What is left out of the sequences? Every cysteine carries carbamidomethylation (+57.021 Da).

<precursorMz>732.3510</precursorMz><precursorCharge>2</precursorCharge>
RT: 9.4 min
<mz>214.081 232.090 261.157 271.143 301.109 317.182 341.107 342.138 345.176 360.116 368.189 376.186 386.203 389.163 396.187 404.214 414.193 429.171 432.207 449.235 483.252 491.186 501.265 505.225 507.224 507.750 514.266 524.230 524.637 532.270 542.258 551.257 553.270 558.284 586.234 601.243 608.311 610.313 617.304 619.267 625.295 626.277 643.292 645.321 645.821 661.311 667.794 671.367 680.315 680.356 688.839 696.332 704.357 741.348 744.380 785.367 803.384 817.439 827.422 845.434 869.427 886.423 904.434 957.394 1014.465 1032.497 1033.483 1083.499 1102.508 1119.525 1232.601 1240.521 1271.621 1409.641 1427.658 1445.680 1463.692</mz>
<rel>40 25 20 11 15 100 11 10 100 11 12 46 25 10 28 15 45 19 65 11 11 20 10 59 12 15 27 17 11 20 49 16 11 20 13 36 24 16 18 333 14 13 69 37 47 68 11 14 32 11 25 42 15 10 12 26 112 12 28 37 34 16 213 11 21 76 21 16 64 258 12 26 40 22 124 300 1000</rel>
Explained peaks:
261.157  y2
376.186  y3
505.225  y4
619.267  y5
803.384  y7
904.434  y8
1032.497  y9
1119.525  y10
1232.601  y11
645.321  y12^2+
688.839  y13^2+
232.090  b3
345.176  b4
432.207  b5
661.311  b7
845.434  b9
785.367  y7-18
886.423  y8-18
1014.465  y9-18
507.750  y9-18^2+
1102.508  y10-17
551.257  y10-18^2+
1271.621  y12-18
680.315  y13-17^2+
214.081  b3-18
414.193  b5-18
542.258  b6-18
643.292  b7-18
827.422  b9-18
317.182  a4
404.214  a5
817.439  a9
1463.692  precursor
386.203  internal GLSQ
645.821  y12^2+ isotope
What it could be:
  SSGLSQTAINEDNK | secure, 99%
Modified residues: none | Theoretical neutral mass: 1462.6900 Da | Matched intensity: 74% | Organism: Saccharomyces cerevisiae | Neutral mass: 1462.687 Da | Order not fixed by the main ion series: A8-I9, N13-K14

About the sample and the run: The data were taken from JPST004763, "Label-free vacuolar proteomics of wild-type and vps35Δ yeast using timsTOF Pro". This sample is of Saccharomyces cerevisiae origin. Conditions of this sample: strain: BY4741; material: isolated vacuoles; genotype: vps35 deletion; time: stationary phase. Protein digestion was performed with trypsin. The mass spectrometer was timsTOF Pro.